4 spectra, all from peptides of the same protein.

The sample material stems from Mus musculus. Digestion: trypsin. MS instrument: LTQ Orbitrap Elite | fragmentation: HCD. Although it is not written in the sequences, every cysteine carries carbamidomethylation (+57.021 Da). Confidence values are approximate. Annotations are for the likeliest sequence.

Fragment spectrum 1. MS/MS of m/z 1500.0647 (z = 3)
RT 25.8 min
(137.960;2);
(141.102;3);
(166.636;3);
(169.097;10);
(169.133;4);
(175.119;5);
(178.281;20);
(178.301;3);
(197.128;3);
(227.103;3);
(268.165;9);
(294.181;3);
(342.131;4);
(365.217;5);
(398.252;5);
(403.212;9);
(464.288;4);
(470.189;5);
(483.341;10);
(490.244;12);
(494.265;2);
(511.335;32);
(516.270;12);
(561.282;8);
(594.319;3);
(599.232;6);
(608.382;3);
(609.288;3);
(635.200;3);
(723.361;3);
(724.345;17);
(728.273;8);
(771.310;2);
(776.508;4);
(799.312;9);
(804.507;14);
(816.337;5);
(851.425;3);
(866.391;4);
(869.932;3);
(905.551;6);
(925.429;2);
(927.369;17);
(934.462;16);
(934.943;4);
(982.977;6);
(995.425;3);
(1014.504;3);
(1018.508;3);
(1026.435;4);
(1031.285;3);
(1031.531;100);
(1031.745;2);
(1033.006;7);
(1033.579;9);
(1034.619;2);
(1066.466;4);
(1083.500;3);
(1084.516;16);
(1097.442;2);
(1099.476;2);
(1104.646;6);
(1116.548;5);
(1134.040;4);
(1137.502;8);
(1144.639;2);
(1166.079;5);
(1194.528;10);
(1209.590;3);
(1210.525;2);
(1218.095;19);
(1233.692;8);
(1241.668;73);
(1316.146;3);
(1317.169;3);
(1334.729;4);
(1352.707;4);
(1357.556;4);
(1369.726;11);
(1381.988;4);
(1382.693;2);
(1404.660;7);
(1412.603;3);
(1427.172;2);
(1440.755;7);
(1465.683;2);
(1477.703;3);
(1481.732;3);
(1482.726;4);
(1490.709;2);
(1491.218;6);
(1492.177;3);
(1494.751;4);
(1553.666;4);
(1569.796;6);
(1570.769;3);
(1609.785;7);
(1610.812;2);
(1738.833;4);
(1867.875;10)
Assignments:
mz,ion
175.12,y1+
403.21,y3+
490.24,y4+
561.28,y5+
724.35,y6+
1031.53,y9+
516.27,y9++
1144.64,y10+
1241.67,y11+
1369.73,y12+
1440.76,y13+
1569.80,y14+
1084.52,y19++
1134.04,y20++
1218.10,y22++
1316.15,y24++
398.25,b3+
511.34,b4+
608.38,b5+
804.51,b7+
905.55,b8+
1104.65,b10+
1233.69,b11+
1334.73,b12+
1494.75,b13+
1609.79,b14+
1738.83,b15+
869.93,b15++
1867.88,b16+
934.46,b16++
982.98,b17++
1116.55,b20++
1166.08,b21++
1014.50,y9-NH3+
1352.71,y12-NH3+
1209.59,y22-NH3++
925.43,b16-H2O++
483.34,a4+
776.51,a7+
141.10,internal PA-CO
169.10,internal PA
169.13,internal PV-CO
197.13,internal PV
227.10,internal EP
268.17,internal VPA
294.18,internal PPV
342.13,internal PED
365.22,internal PVPA
464.29,internal PVPAV
470.19,internal PEDQ
594.32,internal PPVTQA
599.23,internal PEDQE
609.29,internal PAVPED
728.27,internal PEDQEE
Possible sequences:
1) RLQLPPVTQAETCDEEPVPAVPEDQEEAQPLPPIYASPMR (confidence 99%)

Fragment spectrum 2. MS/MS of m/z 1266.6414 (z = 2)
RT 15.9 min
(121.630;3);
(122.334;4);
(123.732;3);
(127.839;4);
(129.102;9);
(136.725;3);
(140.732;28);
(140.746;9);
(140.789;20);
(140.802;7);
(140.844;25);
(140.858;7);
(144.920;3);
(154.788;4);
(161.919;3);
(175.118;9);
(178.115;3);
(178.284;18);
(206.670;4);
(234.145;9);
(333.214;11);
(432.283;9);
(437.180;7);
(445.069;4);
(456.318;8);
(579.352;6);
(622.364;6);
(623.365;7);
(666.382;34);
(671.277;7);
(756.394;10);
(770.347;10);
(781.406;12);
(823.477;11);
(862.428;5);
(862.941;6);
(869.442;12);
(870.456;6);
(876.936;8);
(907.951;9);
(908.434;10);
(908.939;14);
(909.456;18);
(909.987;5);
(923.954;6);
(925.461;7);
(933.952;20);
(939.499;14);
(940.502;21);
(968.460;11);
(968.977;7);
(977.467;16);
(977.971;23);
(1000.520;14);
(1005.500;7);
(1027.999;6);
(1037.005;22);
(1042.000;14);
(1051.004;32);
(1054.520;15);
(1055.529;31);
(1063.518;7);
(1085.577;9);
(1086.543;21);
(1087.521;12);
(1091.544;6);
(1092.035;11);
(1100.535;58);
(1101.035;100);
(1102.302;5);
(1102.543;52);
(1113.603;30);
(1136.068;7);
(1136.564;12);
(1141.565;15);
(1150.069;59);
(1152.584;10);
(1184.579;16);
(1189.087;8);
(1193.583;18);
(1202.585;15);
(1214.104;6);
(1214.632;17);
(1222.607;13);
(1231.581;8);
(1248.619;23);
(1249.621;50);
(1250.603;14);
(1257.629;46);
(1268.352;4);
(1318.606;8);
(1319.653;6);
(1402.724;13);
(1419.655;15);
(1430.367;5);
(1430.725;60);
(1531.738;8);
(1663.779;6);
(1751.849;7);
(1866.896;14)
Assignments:
mz,ion
234.15,y2+
333.21,y3+
432.28,y4+
579.35,y5+
666.38,y6+
781.41,y7+
1005.50,y9+
1102.54,y10+
1231.58,y11+
1318.61,y12+
1419.66,y13+
1663.78,y15+
756.39,b7+
1000.52,b9+
1113.60,b10+
1214.63,b11+
1430.73,b13+
1751.85,b16+
1866.90,b17+
933.95,b17++
977.47,b18++
1051.00,b19++
1100.54,b20++
1150.07,b21++
1193.58,b22++
1087.52,y19-NH3++
968.46,b18-H2O++
1042.00,b19-H2O++
1091.54,b20-H2O++
1092.04,b20-NH3++
1141.57,b21-NH3++
1184.58,b22-H2O++
129.10,a2+
1402.72,a13+
1257.63,precursor-H2O++
437.18,internal PSHD
671.28,internal PSHDSF
977.97,b18++ isotope
1101.04,b20++ isotope
Possible sequences:
1) GVGKREEIMITSEPSHDSFVVSK (confidence 99%)

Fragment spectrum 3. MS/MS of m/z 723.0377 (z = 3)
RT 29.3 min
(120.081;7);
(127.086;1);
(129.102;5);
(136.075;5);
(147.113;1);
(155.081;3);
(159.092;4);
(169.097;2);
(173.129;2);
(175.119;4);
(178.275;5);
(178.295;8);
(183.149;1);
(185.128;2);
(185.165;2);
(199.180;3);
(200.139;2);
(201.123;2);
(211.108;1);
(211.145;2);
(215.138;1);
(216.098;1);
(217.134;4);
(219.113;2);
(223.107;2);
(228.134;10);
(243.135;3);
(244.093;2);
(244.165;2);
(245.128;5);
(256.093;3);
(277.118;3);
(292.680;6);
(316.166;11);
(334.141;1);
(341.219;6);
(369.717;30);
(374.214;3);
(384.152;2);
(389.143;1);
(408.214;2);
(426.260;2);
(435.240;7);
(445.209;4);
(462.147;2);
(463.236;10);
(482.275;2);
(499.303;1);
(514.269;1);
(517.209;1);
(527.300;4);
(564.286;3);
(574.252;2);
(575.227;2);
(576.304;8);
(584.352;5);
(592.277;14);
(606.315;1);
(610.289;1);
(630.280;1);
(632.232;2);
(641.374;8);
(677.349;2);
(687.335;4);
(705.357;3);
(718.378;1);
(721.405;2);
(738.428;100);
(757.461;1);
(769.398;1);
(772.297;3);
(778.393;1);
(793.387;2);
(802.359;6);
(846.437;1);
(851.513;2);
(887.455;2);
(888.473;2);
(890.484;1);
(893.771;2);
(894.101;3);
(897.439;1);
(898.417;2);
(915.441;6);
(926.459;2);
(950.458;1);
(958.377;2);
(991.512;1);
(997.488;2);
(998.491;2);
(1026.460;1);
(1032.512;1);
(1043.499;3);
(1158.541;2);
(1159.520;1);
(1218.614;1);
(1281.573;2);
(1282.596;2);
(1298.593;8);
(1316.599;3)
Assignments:
mz,ion
175.12,y1+
374.21,y3+
584.35,y5+
292.68,y5++
641.37,y6+
738.43,y7+
369.72,y7++
851.51,y8+
426.26,y8++
228.13,b2+
341.22,b3+
527.30,b4+
687.34,b5+
802.36,b6+
915.44,b7+
1043.50,b8+
1316.60,b11+
721.41,y7-NH3+
211.11,b2-NH3+
897.44,b7-H2O+
898.42,b7-NH3+
1298.59,b11-H2O+
200.14,a2+
499.30,a4+
127.09,internal PG-CO
155.08,internal PG
183.15,internal IP-CO
185.13,internal IA
211.15,internal IP
215.14,internal TI
216.10,internal QD-CO
244.09,internal QD
462.15,internal WCD
517.21,internal CDIQ
575.23,internal LWCD
159.09,Imm-W
Possible sequences:
1) INLWCDIQDGTIPGPIAQR (confidence 99%)

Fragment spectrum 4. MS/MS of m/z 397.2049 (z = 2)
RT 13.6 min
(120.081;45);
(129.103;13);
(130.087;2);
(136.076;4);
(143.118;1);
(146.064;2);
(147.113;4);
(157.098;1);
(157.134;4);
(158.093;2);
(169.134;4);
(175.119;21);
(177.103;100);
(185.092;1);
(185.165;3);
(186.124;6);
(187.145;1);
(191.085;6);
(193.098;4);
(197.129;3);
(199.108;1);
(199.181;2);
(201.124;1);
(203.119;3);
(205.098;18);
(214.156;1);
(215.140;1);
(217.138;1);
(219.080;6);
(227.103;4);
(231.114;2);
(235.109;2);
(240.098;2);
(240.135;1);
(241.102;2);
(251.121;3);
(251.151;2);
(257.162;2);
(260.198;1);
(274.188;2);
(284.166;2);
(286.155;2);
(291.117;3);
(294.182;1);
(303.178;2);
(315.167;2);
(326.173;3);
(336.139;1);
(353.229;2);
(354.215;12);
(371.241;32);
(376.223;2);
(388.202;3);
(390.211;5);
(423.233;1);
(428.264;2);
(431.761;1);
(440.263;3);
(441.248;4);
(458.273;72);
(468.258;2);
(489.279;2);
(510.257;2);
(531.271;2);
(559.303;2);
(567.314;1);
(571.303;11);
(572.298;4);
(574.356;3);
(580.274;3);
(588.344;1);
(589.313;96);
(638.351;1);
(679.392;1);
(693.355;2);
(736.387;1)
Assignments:
mz,ion
175.12,y1+
274.19,y2+
371.24,y3+
458.27,y4+
589.31,y5+
736.39,y6+
205.10,b2+
336.14,b3+
158.09,y1-NH3+
257.16,y2-NH3+
353.23,y3-H2O+
354.22,y3-NH3+
440.26,y4-H2O+
441.25,y4-NH3+
571.30,y5-H2O+
286.16,y5-H2O++
177.10,a2+
388.20,precursor-H2O++
157.10,internal SP-CO
169.13,internal PV-CO
185.09,internal SP
191.09,internal MS-CO
197.13,internal PV
219.08,internal MS
120.08,Imm-F
Possible sequences:
1) GFMSPVR (confidence 99%)

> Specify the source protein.
Testicular spindle-associated protein SHCBP1L (Shcbp1l, Q3TTP0).

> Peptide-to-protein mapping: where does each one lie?
GFMSPVR (39-45), RLQLPPVTQAETCDEEPVPAVPEDQEEAQPLPPIYASPMR (62-101), INLWCDIQDGTIPGPIAQR (270-288), GVGKREEIMITSEPSHDSFVVSK (432-454).

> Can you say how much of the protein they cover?
89 of 639 residues covered (14%).